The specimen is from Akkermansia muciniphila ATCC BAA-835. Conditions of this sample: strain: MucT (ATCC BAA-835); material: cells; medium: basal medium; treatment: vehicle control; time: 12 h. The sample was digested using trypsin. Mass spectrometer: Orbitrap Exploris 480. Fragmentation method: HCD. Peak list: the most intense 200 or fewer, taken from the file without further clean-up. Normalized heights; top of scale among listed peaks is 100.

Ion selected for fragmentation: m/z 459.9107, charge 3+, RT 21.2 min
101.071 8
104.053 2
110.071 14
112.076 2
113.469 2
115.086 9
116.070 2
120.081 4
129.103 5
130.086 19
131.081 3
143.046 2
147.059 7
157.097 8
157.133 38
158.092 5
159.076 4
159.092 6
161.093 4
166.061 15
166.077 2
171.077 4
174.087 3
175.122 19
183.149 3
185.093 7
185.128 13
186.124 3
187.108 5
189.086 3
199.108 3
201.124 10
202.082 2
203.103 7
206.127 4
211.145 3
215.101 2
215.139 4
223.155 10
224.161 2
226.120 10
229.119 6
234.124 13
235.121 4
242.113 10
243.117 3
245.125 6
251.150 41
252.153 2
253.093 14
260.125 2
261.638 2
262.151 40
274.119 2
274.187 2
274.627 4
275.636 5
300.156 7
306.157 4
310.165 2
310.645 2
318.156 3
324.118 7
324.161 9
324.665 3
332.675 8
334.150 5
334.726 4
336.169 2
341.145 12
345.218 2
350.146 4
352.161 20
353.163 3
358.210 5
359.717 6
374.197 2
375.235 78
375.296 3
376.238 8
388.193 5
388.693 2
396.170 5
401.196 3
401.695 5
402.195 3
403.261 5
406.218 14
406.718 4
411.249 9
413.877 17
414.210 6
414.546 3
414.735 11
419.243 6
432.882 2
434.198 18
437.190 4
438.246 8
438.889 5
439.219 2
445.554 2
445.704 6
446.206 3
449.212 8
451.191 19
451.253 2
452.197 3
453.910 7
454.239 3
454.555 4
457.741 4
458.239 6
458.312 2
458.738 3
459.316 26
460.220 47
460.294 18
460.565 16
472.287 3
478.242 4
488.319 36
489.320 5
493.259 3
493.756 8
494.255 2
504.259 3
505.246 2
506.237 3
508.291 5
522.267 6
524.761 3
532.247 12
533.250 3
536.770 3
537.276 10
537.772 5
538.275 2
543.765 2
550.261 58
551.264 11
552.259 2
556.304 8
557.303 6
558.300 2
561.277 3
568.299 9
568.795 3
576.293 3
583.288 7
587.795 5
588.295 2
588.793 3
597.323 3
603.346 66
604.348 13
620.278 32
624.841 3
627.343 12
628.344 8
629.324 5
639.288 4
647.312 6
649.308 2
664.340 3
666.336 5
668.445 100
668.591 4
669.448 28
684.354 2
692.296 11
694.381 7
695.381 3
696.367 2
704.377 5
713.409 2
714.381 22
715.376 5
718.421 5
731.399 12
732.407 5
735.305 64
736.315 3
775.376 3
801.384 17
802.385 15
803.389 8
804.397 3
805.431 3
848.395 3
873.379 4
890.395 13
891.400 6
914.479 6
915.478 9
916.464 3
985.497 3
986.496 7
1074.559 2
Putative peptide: TPHDVPQDILSR
Posterior probability: 99%
Modified residues: none | Elemental formula: C59H96N18O20 | Error: +3.9 ppm | Bond coverage: 10 of 11 | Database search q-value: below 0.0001 | Protein's organism: Akkermansia muciniphila | Precursor neutral mass: 1376.710 Da | Residues whose order the peaks leave open: T1-P2
Fragment ions:
- immonium Q, 101.071
- immonium H, 110.071
- y1-NH3, 158.092
- y1, 175.122
- b2, 199.108
- y2-NH3, 245.125
- y2, 262.151
- b5++, 275.636
- b3-H2O, 318.156
- b6++, 324.161
- b6++ isotope, 324.665
- b3, 336.169
- PQD internal, 341.145
- PHD internal, 350.146
- HDV internal, 352.161
- HDV internal isotope, 353.163
- y3-NH3, 358.210
- y3, 375.235
- y3 isotope, 376.238
- b7++, 388.193
- b7++ isotope, 388.693
- y7-NH3++, 406.218
- y7-NH3++ isotope, 406.718
- y7++, 414.735
- b8-NH3++, 437.190
- b8++, 445.704
- b8++ isotope, 446.206
- PHDV internal, 449.212
- b4, 451.191
- b4 isotope, 452.197
- precursor-H2O+++, 453.910
- y4, 488.319
- y4 isotope, 489.320
- a5, 522.267
- b5-H2O, 532.247
- b5-H2O isotope, 533.250
- b5, 550.261
- b5 isotope, 551.264
- y5, 603.346
- y5 isotope, 604.348
- b6, 647.312
- y6-NH3, 714.381
- y6, 731.399
- y6 isotope, 732.407
- b7, 775.376
- b8-NH3, 873.379
- b8, 890.395
- b8 isotope, 891.400
Looks chimeric with: ELGRPMPWHVR, charge 3, m/z 459.91; its peaks: y2 274.187, b3 300.156, y3 411.249, y4 597.323, b6 684.354, y5 694.381